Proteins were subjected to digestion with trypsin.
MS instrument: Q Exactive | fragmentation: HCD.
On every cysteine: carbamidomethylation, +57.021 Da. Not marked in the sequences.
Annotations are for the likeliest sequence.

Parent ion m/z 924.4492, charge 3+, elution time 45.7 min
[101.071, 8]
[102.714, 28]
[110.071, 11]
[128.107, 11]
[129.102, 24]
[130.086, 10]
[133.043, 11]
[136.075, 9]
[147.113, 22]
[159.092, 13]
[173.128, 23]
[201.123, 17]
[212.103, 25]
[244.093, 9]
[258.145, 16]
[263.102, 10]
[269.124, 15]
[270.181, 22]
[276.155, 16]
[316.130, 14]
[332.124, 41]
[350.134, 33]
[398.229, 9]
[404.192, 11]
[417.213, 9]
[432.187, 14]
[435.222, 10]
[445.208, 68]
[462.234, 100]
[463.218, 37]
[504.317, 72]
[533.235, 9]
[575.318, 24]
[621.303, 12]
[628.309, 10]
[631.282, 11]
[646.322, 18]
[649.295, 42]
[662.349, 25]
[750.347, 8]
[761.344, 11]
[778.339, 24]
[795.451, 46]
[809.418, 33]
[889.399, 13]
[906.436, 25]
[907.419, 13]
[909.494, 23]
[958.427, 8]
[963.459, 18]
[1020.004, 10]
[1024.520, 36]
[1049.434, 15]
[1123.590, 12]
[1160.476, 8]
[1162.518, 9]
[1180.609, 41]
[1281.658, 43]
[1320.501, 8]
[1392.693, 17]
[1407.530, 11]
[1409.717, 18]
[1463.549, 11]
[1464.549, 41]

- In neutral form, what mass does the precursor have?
  2770.326 Da, i.e. (m/z − 1.00728) × 3.

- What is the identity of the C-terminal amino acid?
  K = lysine.

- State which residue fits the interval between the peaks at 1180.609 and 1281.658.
  A gap of 101.049 fits threonine (T), residue mass 101.048.

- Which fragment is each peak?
  y1 = 147.113 | y4 = 504.317 | y7 = 795.451 | y7^2 = 398.229 | y8 = 909.494 | y9 = 1024.520 | y10 = 1123.590 | y11 = 1180.609 | y12 = 1281.658 | y13 = 1409.717 | y17^2 = 963.459 | y18^2 = 1020.004 | b2 = 201.123 | y1-H2O = 129.102 | y1-NH3 = 130.086 | y13-NH3 = 1392.693 | a2 = 173.128 | a3 = 270.181 | int. TGV = 258.145 | int. PNG = 269.124 | int. PNGY = 432.187 | int. GYTL = 435.222 | int. PNGYT = 533.235 | int. PNGYTL = 646.322 | imm(Q) = 101.071 | imm(H) = 110.071 | imm(C(cam)) = 133.043 | imm(Y) = 136.075

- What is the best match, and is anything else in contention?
  VTPNGYTLDQCIQTGVDNPGHPFIK
P(correct): 90%

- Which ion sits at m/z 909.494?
  The peak at m/z 909.494 comes from y8, that is, the last 8 residues (NPGHPFIK), charge 1+.

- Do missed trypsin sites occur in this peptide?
  Missed cleavages: none.

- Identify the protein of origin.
  Creatine kinase S-type, mitochondrial (CKMT2, P17540), residues 80 to 104.

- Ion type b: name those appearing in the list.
  b2.